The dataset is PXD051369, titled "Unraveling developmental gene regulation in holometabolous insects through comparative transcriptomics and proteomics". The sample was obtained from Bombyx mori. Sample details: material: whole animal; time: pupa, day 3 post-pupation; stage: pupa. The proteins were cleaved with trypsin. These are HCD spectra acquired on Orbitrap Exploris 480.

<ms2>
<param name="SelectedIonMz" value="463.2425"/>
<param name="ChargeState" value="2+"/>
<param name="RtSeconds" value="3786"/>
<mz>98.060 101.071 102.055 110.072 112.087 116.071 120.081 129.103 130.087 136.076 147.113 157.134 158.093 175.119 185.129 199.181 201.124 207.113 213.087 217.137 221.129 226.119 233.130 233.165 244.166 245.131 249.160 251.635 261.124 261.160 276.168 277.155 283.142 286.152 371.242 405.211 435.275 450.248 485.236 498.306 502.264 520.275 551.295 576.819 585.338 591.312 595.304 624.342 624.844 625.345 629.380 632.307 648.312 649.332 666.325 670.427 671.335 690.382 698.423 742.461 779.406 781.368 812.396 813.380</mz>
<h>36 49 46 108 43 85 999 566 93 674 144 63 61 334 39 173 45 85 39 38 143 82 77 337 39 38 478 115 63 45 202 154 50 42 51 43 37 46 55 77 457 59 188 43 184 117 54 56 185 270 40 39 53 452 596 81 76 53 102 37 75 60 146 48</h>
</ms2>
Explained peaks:
imm F 120.081
imm Y 136.076
a2+ 249.160
y4+ 502.264
y5+ 649.332
y1+ 175.119
y2+ 276.168
b2+ 277.155
y6+ 812.396
y4++ 251.635
y1-NH3+ 158.093
y4-NH3+ 485.236
imm E 102.055
imm R-NH3 112.087
y3+ 405.211
b5-H2O+ 632.307
internal-FP 245.131
Putative peptide: LYFPETR
Certainty: 0.99
Formula: C44H64N10O12; Calculated monoisotopic mass: 924.4705 Da; Matched intensity: 46%; Neutral mass: 924.470 Da; Residues whose order the peaks leave open: none